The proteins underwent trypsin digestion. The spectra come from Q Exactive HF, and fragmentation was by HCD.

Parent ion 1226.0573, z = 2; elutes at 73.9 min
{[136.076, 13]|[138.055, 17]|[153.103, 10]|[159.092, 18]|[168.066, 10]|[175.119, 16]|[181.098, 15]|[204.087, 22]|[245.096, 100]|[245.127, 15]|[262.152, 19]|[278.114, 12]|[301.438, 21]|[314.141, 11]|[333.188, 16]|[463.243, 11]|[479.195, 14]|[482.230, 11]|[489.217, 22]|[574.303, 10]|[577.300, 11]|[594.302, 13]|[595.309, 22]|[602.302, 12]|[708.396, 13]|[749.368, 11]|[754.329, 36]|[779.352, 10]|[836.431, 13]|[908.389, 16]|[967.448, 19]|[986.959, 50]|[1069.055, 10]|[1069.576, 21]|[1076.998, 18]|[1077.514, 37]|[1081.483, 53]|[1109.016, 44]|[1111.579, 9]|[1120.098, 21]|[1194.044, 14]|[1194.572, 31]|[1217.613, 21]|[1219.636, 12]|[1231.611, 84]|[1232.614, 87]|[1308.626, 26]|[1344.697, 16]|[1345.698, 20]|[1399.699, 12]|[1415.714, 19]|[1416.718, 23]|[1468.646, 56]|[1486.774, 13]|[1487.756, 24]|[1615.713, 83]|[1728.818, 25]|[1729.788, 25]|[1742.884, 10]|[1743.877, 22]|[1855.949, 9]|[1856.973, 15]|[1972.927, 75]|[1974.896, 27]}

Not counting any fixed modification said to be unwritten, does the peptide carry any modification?
Yes: oxidation on M4, carbamidomethylation on C9 and carbamidomethylation on C15.

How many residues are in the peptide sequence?
The peptide is 20 residues long.

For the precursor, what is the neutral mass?
Taking the proton mass 1.00728 off the m/z and then multiplying by 2 gives 2450.100 Da.

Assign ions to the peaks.
ion	m/z
y1 +R	175.119
y2 +S	262.152
y3 +A	333.188
y5 +NF	594.302
y6 +C(cam)	754.329
y8 +NV	967.448
y9 +N	1081.483
y10 +I	1194.572
y11 +N	1308.626
y12 +C(cam)	1468.646
y13 +F	1615.713
y14 +L	1728.818
y16 +PF	1972.927
y16^2	986.959
y18^2 +PM(ox)	1109.016
b4	479.195
y2-NH3	245.127
internal-PM(ox)PF	489.217
internal-PM(ox)PFL	602.302
internal-PM(ox)PFLF	749.368
internal-PFLFC(cam)N	779.352

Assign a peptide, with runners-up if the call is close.
FSPM(ox)PFLFC(cam)NINNVC(cam)NFASR - almost certain

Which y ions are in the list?
y1, y2, y3, y5, y6, y8, y9, y10, y11, y12, y13, y14, y16 and y18.